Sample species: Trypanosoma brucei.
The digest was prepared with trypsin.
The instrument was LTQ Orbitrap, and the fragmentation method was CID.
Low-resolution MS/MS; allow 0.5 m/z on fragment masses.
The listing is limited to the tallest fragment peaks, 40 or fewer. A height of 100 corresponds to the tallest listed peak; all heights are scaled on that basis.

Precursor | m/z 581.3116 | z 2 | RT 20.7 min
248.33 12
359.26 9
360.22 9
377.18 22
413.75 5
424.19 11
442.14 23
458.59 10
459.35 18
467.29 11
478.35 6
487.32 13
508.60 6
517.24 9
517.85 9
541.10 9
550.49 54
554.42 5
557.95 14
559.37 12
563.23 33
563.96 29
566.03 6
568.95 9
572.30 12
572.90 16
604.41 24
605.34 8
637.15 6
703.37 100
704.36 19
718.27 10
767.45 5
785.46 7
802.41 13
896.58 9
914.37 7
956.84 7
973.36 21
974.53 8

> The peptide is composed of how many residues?
A total of 11 residues.

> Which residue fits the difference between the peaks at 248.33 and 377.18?
For a gap of 128.85, the match is glutamate (E), with residue mass 129.04.

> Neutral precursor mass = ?
The calculation (m/z − 1.00728) × 2 returns 1160.609 Da.

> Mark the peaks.
248.33 y2 +TK, 377.18 y3 +E, 604.41 y5 +NI, 703.37 y6 +V, 802.41 y7 +V, 973.36 y9 +GN, 487.32 y9++, 360.22 b4, 914.37 b9, 359.26 y3-H2O, 478.35 y9-H2O++, 442.14 b5-NH3, 541.10 b6-NH3, 767.45 b8-H2O, 572.30 p-H2O++, 605.34 y5 isotope, 704.36 y6 isotope, 974.53 y9 isotope

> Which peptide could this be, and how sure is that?
TSGNVVNIETK
Match confidence: very strong
Competing matches: none